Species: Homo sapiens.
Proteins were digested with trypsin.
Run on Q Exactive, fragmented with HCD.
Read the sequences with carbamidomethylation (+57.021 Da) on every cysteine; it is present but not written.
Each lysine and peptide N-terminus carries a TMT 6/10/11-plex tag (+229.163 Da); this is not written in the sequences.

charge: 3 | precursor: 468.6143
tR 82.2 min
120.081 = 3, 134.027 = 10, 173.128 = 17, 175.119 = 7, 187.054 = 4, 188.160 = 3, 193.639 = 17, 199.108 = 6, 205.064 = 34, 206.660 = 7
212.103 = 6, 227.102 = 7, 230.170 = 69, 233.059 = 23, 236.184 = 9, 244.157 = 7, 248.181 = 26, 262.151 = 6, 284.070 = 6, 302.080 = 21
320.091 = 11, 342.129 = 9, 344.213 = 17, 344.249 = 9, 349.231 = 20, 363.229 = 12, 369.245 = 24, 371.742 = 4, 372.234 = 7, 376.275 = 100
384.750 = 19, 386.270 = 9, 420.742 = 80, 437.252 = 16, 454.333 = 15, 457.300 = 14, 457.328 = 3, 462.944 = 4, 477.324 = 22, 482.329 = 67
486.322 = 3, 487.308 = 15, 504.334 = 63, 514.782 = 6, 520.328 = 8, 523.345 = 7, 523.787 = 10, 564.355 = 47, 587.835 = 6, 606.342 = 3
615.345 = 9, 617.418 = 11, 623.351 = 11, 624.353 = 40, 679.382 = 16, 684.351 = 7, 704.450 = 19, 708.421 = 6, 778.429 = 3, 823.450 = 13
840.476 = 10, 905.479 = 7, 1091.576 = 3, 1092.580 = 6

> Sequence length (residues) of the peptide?
Length: 8 residues.

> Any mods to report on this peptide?
The answer is no.

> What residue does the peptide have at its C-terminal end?
Lysine, symbol K.

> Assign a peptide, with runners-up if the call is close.
RLPEDSTK (99%)

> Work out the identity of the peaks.
376.275 is y1; 477.324 is y2; 564.355 is y3; 679.382 is y4; 905.479 is y6; 386.270 is b1; 193.639 is b1 2+; 363.229 is b4 2+; 840.476 is b5; 420.742 is b5 2+; 514.782 is b7 2+; 482.329 is b2-NH3; 708.421 is b4-NH3; 823.450 is b5-NH3; 342.129 is internal PED; 230.170 is intact tag